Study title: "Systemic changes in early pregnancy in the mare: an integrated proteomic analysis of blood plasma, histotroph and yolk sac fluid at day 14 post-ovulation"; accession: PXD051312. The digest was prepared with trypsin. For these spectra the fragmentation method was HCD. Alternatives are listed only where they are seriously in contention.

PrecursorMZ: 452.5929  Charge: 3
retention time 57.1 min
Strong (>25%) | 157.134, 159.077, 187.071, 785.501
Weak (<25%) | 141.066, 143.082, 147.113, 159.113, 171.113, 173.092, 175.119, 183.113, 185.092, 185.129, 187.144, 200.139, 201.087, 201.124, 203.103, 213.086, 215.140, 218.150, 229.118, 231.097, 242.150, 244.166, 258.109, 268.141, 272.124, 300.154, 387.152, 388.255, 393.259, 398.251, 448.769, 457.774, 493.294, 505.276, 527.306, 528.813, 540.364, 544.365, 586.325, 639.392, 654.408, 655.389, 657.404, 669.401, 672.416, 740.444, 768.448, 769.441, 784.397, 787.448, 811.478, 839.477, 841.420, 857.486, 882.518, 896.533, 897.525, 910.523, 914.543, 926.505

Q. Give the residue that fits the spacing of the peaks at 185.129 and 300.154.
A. The interval measures 115.025 and matches aspartate (D), residue mass 115.027.

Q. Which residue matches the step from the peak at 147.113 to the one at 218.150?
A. Peak-to-peak difference 71.037; matches alanine (A), residue mass 71.037.

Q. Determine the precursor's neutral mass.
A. Computed: 1354.757 Da. Method: (m/z − 1.00728) × 3.

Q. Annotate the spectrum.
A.
| m/z | ion |
|---|---|
| 147.113 | y1 +K |
| 218.150 | y2 +A |
| 388.255 | y4 +GL |
| 672.416 | y6 +QR |
| 785.501 | y7 +L |
| 914.543 | y8 +E |
| 457.774 | y8^2 |
| 493.294 | y9^2 +A |
| 528.813 | y10^2 +A |
| 586.325 | y11^2 +D |
| 185.129 | b2 +AL |
| 300.154 | b3 +D |
| 200.139 | y2-18 |
| 201.124 | y2-17 |
| 655.389 | y6-17 |
| 896.533 | y8-18 |
| 448.769 | y8-18^2 |
| 157.134 | a2 |
| 143.082 | int. AA |
| 159.077 | int. DA-28 |
| 171.113 | int. GL |
| 173.092 | int. AE-28 |
| 187.071 | int. DA |
| 201.087 | int. AE |
| 229.118 | int. LD |
| 242.150 | int. LQ |
| 258.109 | int. DAA |
| 272.124 | int. AAE |
| 387.152 | int. DAAE |
| 398.251 | int. LQR |

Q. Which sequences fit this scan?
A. {"ALDAAELQRGLAK": "99%"}